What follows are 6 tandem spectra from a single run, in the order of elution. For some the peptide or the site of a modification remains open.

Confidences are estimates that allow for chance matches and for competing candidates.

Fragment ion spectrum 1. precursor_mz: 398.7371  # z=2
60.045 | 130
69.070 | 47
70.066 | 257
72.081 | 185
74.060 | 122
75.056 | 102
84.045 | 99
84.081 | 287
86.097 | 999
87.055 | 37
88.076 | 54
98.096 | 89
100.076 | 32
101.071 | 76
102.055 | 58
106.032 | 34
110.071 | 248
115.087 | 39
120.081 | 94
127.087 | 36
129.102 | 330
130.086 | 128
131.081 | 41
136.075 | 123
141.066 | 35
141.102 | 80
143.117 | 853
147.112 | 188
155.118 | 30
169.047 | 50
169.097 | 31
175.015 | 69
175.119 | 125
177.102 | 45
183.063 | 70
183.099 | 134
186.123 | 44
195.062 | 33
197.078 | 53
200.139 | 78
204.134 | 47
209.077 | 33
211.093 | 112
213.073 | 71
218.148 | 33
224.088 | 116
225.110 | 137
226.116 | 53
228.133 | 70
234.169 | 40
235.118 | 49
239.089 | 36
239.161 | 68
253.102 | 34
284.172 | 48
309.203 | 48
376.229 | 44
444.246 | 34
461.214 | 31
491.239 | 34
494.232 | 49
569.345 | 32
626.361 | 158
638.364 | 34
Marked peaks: y1 (147.112), y2 (284.172), y5 (569.345), y6 (626.361), b2 (228.133), y1-H2O (129.102), y1-NH3 (130.086), a1 (143.117), a2 (200.139), imm(T) (74.060), imm(K-NH3) (84.081), imm(L/I) (86.097), imm(H) (110.071)
Likeliest peptide: [Carbamidomethyl]-IGALTHK
ID confidence: 40%

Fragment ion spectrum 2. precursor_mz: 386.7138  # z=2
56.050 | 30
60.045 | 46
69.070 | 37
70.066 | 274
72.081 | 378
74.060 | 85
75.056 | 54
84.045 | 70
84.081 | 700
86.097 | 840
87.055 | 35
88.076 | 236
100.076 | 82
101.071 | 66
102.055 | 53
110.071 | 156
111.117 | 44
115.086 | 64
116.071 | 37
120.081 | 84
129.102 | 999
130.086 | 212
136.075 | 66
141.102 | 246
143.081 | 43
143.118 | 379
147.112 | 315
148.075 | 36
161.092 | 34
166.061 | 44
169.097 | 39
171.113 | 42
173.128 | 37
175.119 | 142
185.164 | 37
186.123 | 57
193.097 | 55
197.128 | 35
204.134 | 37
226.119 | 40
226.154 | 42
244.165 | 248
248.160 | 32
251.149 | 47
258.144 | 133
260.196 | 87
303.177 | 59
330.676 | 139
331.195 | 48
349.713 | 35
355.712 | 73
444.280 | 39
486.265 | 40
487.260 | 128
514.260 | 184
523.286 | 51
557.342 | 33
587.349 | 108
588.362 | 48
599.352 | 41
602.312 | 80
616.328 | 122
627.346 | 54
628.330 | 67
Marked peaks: y1 (147.112), y2 (244.165), y3 (331.195), y4 (444.280), y6 (616.328), y1-NH3 (130.086), y2-H2O (226.154), a1 (129.102), a2 (186.123), imm(S) (60.045), imm(P) (70.066), imm(V) (72.081), imm(K-NH3) (84.081), imm(L/I) (86.097)
Likeliest peptide: [Carbamidomethyl]-VGDLSPK
ID confidence: 75%

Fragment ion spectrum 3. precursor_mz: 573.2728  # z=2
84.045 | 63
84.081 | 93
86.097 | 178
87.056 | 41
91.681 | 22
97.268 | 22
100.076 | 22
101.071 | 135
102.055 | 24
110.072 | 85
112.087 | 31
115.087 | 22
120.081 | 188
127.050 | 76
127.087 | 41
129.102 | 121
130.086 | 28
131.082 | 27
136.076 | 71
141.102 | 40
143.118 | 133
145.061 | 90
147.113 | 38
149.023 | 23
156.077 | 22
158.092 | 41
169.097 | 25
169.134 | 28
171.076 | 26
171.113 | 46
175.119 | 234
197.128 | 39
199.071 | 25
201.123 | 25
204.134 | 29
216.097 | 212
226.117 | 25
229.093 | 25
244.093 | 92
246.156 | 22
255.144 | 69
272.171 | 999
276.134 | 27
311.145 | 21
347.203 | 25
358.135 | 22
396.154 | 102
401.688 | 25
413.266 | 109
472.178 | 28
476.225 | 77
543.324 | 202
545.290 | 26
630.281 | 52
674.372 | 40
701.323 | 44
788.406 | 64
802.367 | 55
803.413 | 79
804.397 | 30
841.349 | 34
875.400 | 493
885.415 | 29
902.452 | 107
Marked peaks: y1 (175.119), y2 (246.156), y3 (347.203), y5 (543.324), y7 (788.406), y8 (902.452), b2 (244.093), b3 (358.135), b4 (472.178), y1-NH3 (158.092), a1 (145.061), a2 (216.097), PV-CO internal (169.134), PV internal (197.128), VT internal (201.123), NN internal (229.093), imm(N) (87.056), imm(R-NH3) (112.087)
Likeliest peptide: [Carbamidomethyl]-DANNMPVTAR
ID confidence: 70%

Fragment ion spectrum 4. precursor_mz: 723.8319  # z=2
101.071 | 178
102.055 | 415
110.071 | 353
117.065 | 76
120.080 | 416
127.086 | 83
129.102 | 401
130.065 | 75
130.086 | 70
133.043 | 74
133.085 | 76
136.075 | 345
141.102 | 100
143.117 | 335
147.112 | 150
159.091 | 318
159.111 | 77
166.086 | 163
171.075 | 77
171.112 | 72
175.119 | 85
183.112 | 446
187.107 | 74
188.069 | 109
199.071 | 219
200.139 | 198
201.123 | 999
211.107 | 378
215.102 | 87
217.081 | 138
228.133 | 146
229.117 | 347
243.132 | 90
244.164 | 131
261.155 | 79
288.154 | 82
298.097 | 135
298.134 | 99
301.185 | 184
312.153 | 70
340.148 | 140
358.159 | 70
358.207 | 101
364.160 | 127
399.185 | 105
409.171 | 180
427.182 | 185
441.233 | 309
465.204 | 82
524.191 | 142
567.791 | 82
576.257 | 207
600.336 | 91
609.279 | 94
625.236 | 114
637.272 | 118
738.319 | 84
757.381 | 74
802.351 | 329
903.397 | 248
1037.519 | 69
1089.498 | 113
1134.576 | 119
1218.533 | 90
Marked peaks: y1 (166.086), y4 (576.257), y6 (802.351), y7 (903.397), y9 (1089.498), y10 (1218.533), b2 (229.117), b3 (358.159), b2-H2O (211.107), b3-H2O (340.148), b4-H2O (427.182), a1 (102.055), a2 (201.123), SVT internal (288.154), PEH internal (364.160), TPEH internal (465.204), PEHC[Carbamidomethyl] internal (524.191), PEHC[Carbamidomethyl]I internal (637.272), imm(H) (110.071), imm(F) (120.080), imm(C(cam)) (133.043)
Likeliest peptide: EVESVTPEHC[Carbamidomethyl]IF
ID confidence: 99%
Formula: C63H95N15O22S
Error: -0.3 ppm
Explained intensity: 45%
Specificity: one end was not made by the enzyme
Residues the ladder does not order: E1-V2, S4-V5, P7-E8, H9-I11

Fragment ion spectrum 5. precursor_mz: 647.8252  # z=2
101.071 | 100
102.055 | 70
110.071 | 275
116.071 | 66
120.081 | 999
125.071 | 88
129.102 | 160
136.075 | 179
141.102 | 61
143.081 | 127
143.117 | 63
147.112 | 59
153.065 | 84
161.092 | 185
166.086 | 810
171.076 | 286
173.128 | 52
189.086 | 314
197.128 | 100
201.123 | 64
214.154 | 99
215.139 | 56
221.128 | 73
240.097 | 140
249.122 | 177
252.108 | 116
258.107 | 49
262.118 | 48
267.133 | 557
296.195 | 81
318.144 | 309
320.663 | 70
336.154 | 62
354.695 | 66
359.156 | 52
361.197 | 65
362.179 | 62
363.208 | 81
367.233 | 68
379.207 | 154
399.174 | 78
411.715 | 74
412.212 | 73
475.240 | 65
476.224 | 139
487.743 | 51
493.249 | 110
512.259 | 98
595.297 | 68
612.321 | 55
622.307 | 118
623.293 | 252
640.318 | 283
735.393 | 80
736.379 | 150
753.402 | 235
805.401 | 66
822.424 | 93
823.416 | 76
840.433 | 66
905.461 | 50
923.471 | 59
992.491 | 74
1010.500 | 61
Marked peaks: y1 (166.086), y2 (267.133), b3 (379.207), b4 (493.249), b5 (640.318), b5^2+ (320.663), b6 (753.402), b7 (840.433), y2-H2O (249.122), y3-H2O (336.154), b3-H2O (361.197), b3-NH3 (362.179), b4-H2O (475.240), b4-NH3 (476.224), b5-H2O (622.307), b5-NH3 (623.293), b6-H2O (735.393), b6-NH3 (736.379), b7-H2O (822.424), b7-H2O^2+ (411.715), b7-NH3^2+ (412.212), b8-H2O (923.471), b9-H2O (1010.500), a1 (101.071), a2 (214.154), a5 (612.321), ST-CO internal (161.092), ST-H2O internal (171.076), IS-CO internal (173.128), ST internal (189.086), IS internal (201.123), HN internal (252.108), NF internal (262.118), HNF internal (399.174), IHNF internal (512.259), imm(H) (110.071), imm(F) (120.081)
Likeliest peptide: QIHNFISTSTF
ID confidence: 99%
Formula: C59H87N15O18
Error: +0.4 ppm
Explained intensity: 73%
Specificity: one end was not made by the enzyme
Residues the ladder does not order: Q1-H3, T8-S9

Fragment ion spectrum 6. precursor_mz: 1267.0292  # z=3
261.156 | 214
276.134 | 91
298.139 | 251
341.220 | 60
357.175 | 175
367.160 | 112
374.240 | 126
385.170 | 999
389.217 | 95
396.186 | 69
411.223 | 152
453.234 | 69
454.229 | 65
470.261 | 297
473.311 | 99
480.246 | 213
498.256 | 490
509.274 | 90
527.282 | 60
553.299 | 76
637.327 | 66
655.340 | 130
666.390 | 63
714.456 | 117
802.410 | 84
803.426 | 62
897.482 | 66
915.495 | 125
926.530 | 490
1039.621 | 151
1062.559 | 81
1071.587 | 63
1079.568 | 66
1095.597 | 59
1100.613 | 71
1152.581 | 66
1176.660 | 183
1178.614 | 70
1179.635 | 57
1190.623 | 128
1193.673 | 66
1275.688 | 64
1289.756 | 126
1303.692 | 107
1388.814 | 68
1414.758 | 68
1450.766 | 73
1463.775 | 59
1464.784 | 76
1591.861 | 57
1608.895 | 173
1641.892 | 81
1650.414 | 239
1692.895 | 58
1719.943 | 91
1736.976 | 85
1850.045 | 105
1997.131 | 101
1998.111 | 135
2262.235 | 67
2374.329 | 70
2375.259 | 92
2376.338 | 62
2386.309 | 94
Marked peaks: y2 (261.156), y3 (374.240), y4 (473.311), y6 (714.456), y8 (926.530), y9 (1039.621), y10 (1176.660), y11 (1289.756), y12 (1388.814), y14 (1608.895), y15 (1736.976), y16 (1850.045), y17 (1997.131), y29^2+ (1650.414), b4 (385.170), b5 (498.256), b12 (1152.581), y14-NH3 (1591.861), y15-NH3 (1719.943), y29-NH3^2+ (1641.892), b4-H2O (367.160), b5-H2O (480.246), a4 (357.175), a5 (470.261), QF internal (276.134), PAE internal (298.139), LQV internal (341.220), LQF internal (389.217), PAEL internal (411.223), PDLQ internal (454.229), PGTGTL internal (527.282), PDLQV internal (553.299)
Likeliest peptide: SPAELPGTGTLQFLFQLFLQGYVLHLPDLQVLNK as its M+2 isotope
ID confidence: 90%
Formula: C180H278N42O48
Explained intensity: 69%
Residues the ladder does not order: S1-E4, P6-Q12, F13-L17, G21-Y22, P27-D28, L29-Q30, N33-K34

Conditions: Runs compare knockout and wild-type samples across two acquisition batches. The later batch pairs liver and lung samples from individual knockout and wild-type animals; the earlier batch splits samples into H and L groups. Sample details: material: liver. Proteins were proteolysed with trypsin. Fragmentation: HCD.